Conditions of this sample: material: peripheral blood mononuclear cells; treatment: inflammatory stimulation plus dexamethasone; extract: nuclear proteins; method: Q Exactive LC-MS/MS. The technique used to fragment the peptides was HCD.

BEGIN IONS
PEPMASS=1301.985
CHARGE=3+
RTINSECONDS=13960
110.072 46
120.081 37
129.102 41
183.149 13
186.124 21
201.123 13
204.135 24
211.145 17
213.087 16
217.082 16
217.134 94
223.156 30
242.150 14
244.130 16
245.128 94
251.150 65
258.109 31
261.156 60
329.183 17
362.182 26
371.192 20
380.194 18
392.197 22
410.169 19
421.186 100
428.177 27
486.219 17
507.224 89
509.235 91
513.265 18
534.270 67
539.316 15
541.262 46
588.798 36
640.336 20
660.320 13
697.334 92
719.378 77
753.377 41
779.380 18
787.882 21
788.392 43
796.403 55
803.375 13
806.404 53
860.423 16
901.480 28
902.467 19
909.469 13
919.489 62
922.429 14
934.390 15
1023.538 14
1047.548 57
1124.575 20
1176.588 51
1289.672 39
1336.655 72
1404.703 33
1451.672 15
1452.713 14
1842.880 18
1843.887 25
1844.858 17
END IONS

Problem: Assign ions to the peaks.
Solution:
m/z 110.072: imm(H)
m/z 120.081: imm(F)
m/z 183.149: PL-CO internal
m/z 186.124: y2-H2O
m/z 201.123: LS internal
m/z 204.135: y2
m/z 211.145: PL internal
m/z 213.087: DP internal
m/z 217.082: DT internal
m/z 217.134: PF-CO internal
m/z 223.156: a2
m/z 242.150: LQ internal
m/z 244.130: y3-NH3
m/z 245.128: PF internal
m/z 251.150: b2
m/z 258.109: QE internal
m/z 261.156: y3
m/z 329.183: SLQ internal
m/z 362.182: b3-H2O
m/z 371.192: LQE internal
m/z 380.194: b3
m/z 392.197: PFF internal
m/z 410.169: FFD internal
m/z 421.186: y4
m/z 428.177: PDTN internal
m/z 486.219: QELD internal
m/z 507.224: PFFD internal
m/z 509.235: b4
m/z 534.270: y5
m/z 539.316: PLSLQ internal
m/z 541.262: PDTNI internal
m/z 588.798: b10^2+
m/z 660.320: y12-NH3^2+
m/z 697.334: y6
m/z 719.378: b6
m/z 753.377: b13^2+
m/z 779.380: y7-NH3
m/z 787.882: b14-H2O^2+
m/z 788.392: b7-H2O
m/z 796.403: y7
m/z 806.404: b7
m/z 901.480: b8-H2O
m/z 919.489: b8
m/z 1023.538: y9
m/z 1047.548: b9
m/z 1124.575: y10
m/z 1176.588: b10
m/z 1289.672: b11
m/z 1336.655: y12
m/z 1404.703: b12
m/z 1451.672: y13
m/z 1842.880: y16
m/z 1843.887: y16 13C

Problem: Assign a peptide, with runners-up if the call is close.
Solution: HLEEPLSLQELDTSSGVLLPFFDPDTNIVYLC(cam)GKG
Probability correct: 0.99

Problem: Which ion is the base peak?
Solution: The peak at m/z 421.186 belongs to y4, i.e. the last 4 residues (CGKG), charge 1+.

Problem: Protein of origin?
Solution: Coronin-1A (CORO1A, P31146), residues 254 to 288.

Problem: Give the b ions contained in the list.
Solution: b2, b3, b4, b6, b7, b8, b9, b10, b11, b12 and b13.